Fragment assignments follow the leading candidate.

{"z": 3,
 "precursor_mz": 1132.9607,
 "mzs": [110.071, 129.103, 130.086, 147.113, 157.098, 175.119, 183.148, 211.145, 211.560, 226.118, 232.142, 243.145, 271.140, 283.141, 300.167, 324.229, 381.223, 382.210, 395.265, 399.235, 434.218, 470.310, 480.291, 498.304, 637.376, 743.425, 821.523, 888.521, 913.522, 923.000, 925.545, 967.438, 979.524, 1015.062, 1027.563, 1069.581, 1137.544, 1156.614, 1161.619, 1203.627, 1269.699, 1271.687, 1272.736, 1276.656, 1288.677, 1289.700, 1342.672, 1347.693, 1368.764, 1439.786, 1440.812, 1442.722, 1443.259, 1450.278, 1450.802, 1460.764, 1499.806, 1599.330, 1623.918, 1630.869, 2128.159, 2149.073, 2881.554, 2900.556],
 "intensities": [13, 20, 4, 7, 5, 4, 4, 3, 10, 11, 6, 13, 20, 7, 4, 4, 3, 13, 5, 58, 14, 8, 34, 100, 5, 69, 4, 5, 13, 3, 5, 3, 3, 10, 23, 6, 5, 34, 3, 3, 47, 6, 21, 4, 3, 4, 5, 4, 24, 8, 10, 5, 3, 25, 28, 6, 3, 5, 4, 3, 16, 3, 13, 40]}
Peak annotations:
ion	m/z
imm. H	110.071
a2	129.103
b2	157.098
y1	175.119
internal PL-CO	183.148
internal PL	211.145
y2	232.142
a3	243.145
b3	271.140
internal GNK	300.167
internal PLI	324.229
b4-H2O	381.223
b4-NH3	382.210
internal PLIA	395.265
b4	399.235
y4	434.218
a5	470.310
b5-H2O	480.291
b5	498.304
y7	743.425
b8	821.523
y9	913.522
b19++	923.000
b20++	979.524
b21++	1015.062
y10	1027.563
y11	1156.614
y24++	1203.627
y12	1269.699
y26++	1288.677
y13	1368.764
y14	1439.786
y29++	1450.278
y30++	1499.806
y16	1623.918
b22	2128.159
y21	2149.073
y29-H2O	2881.554
Proposed peptide: VGNKVPLIAVGSIHSADDALAVIENGIPLVAMGR (99%)
Modified residues: none; Formula: C150H254N42O45S; Calculated monoisotopic mass: 3395.8599 Da; Intensity explained: 75%; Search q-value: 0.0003; Source protein: Probable NADH-dependent flavin oxidoreductase YqiG (yqiG, P54524); Protein's organism: Bacillus subtilis; Observed mass: 3395.860 Da; Residues whose order the peaks leave open: V1-G2, P6-I8, A9-V10, G11-I13, H14-D18, G26-I27, P28-V30, A31-M32

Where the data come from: Organism(s): Bacillus subtilis subsp. subtilis str. 168. Conditions of this sample: strain: 168. Digestion was done with trypsin. Spectrometer: Q Exactive.